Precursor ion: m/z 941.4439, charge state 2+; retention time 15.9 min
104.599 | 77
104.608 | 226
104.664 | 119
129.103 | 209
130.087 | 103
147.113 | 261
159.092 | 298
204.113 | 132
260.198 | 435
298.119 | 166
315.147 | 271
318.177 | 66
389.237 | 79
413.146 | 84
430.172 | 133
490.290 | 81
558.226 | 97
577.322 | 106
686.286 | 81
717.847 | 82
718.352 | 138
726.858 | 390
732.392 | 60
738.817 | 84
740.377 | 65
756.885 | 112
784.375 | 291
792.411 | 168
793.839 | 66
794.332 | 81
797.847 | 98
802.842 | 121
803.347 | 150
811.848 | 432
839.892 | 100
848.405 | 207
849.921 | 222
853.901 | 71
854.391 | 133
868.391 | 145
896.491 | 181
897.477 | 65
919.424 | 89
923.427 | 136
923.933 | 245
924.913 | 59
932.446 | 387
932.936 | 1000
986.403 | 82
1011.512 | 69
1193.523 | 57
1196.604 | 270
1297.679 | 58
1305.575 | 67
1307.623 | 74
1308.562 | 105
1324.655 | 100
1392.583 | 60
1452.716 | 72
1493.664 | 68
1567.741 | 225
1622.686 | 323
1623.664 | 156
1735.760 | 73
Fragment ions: 147.11: y1 | 260.20: y2 | 389.24: y3 | 490.29: y4 | 577.32: y5 | 740.38: y6 | 896.49: y7 | 1011.51: y8 | 1196.60: y10 | 1324.66: y11 | 1452.72: y12 | 726.86: y12(2+) | 1567.74: y13 | 784.38: y13(2+) | 848.41: y14(2+) | 315.15: b2 | 430.17: b3 | 558.23: b4 | 686.29: b5 | 986.40: b8 | 1305.58: b10 | 1392.58: b11 | 1493.66: b12 | 1622.69: b13 | 811.85: b13(2+) | 1735.76: b14 | 868.39: b14(2+) | 129.10: y1-H2O | 130.09: y1-NH3 | 1307.62: y11-NH3 | 717.85: y12-H2O(2+) | 718.35: y12-NH3(2+) | 839.89: y14-NH3(2+) | 298.12: b2-NH3 | 413.15: b3-NH3 | 738.82: b12-NH3(2+) | 802.84: b13-H2O(2+) | 803.35: b13-NH3(2+) | 932.45: p-H2O(2+) | 932.94: p-NH3(2+) | 159.09: imm(W)
Proposed sequence: WQDQQGQDRYSTEIK
Posterior probability: 99%
Also possible: -
PTMs: none | Formula: C80H120N24O29 | Calculated monoisotopic mass: 1880.8653 Da | Mass error: +4.2 ppm | Cleavages seen: 13 of 14 | Protein: Single-stranded DNA-binding protein (ssb, Q729X5) | Position in protein: 84-98 | Protein's organism: Nitratidesulfovibrio vulgaris

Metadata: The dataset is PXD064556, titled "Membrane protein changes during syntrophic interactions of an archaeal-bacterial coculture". Organisms in this study: Nitratidesulfovibrio vulgaris str. Hildenborough and Methanococcus maripaludis S2. Experimental condition: material: whole cells; medium: CCMA medium, anaerobic, 37 °C; time: stationary phase. The protease here was trypsin. Which instrument and fragmentation? Orbitrap Exploris 480 and HCD.